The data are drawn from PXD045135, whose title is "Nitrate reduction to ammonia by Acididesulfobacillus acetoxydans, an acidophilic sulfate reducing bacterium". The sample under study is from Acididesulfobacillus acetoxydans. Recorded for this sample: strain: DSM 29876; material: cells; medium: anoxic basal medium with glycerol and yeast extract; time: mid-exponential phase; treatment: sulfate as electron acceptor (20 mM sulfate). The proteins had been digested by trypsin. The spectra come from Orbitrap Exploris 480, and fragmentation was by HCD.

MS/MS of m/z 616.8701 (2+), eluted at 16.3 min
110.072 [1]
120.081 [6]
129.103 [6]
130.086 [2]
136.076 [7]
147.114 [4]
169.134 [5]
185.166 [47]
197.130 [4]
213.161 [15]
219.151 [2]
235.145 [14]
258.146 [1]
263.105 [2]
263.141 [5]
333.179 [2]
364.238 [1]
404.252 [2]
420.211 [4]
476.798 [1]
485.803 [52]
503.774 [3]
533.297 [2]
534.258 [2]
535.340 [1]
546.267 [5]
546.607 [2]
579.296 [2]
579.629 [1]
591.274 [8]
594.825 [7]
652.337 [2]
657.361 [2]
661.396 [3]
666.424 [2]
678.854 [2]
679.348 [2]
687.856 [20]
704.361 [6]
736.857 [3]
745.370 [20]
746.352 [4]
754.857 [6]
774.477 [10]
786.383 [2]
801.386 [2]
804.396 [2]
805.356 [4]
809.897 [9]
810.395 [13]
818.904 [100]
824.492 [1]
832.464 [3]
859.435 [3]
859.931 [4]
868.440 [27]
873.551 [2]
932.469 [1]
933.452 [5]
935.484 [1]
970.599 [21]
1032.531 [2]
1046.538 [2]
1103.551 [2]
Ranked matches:
  YVPVLKEVGTK 99%
PTMs: none; Elemental formula: C58H97N13O16; Precursor error: +6.5 ppm; Backbone bonds with an ion: 8 of 10; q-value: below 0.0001; Protein match: Probable nitronate monooxygenase (DEACI_0862, A0A8S0W9N1); Location: 111-121; Taxon: Acididesulfobacillus acetoxydans; Residues whose order the peaks leave open: V8-T10
Marked peaks:
129.10	y(1)-H2O+
130.09	y(1)-NH3+
136.08	imm(Y)
147.11	y(1)+
235.15	a(2)+
258.15	y(5)-H2O++
263.14	b(2)+
404.25	y(4)+
476.80	y(9)-H2O++
485.80	y(9)++
533.30	y(5)+
535.34	y(10)++
661.40	y(6)+
666.42	internal PVLKEV
774.48	y(7)+
873.55	y(8)+
970.60	y(9)+
Probably mixed in: IVFDADRAEKLGNSGEK [z=3] - b(2)+ 213.16, y(3)+ 333.18, y(4)+ 420.21, y(5)+ 534.26, y(6)+ 591.27, y(7)+ 704.36